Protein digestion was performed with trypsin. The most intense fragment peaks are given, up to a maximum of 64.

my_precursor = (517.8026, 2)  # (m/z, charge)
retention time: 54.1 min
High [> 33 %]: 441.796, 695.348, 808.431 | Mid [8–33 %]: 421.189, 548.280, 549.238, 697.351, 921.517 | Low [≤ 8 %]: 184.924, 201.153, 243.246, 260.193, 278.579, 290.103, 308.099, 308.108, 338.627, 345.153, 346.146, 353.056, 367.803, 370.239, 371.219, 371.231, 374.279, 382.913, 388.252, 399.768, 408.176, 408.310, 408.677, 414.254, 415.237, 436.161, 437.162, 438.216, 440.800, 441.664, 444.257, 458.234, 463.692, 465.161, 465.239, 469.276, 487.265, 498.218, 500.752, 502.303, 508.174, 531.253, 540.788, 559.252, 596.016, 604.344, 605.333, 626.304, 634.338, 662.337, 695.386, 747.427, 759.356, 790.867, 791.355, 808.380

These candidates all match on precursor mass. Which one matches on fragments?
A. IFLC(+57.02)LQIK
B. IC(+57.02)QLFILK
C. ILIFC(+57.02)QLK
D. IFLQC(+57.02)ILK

C (ILIFC(+57.02)QLK). Per candidate, the matched b and y ions number 3 for A, 3 for B, 6 for C and 4 for D.

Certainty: 0.99
Fragment annotation: {"808.431": "y6", "695.348": "y5", "548.280": "y4", "921.517": "y7", "421.189": "internal IFC(+57.02)", "436.161": "internal FC(+57.02)Q", "388.252": "y3", "260.193": "y2", "370.239": "y3-H2O", "531.253": "y4-NH3"}